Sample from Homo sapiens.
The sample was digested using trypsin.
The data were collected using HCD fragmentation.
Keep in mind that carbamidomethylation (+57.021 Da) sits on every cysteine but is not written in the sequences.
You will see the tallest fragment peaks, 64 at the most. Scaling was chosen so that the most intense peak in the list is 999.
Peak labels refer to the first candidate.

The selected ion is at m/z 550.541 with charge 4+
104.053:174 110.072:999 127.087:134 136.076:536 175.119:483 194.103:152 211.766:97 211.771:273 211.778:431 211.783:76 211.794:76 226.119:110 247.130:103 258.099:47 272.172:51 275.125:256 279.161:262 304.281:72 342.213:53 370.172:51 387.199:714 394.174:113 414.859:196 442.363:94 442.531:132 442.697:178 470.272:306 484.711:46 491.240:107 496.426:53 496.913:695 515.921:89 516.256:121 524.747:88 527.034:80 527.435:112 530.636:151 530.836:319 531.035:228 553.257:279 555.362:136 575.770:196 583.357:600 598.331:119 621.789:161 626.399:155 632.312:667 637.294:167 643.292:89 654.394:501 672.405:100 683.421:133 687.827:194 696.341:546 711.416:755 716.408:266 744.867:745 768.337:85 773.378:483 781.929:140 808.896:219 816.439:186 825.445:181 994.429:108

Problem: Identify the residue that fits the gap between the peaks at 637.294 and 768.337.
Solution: They sit 131.043 apart, and that matches methionine (M) (residue mass 131.040).

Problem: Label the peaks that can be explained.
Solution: [(175.119, "y1"), (387.199, "y3"), (194.103, "y3++"), (637.294, "y5"), (768.337, "y6"), (994.429, "y8"), (575.770, "y9++"), (632.312, "y10++"), (696.341, "y11++"), (744.867, "y12++"), (496.913, "y12+++"), (773.378, "y13++"), (515.921, "y13+++"), (808.896, "y14++"), (470.272, "b4"), (583.357, "b5"), (654.394, "b6"), (711.416, "b7"), (716.408, "b13++"), (781.929, "b14++"), (825.445, "b15++"), (370.172, "y3-NH3"), (687.827, "y11-NH3++"), (816.439, "b15-H2O++"), (555.362, "a5"), (626.399, "a6"), (683.421, "a7"), (226.119, "internal-PQ"), (104.053, "imm. M"), (136.076, "imm. Y"), (516.256, "y13+++ iso1")]

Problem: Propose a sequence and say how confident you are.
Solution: ERLALAGPQLRPEMSYPDR (prob. 0.99)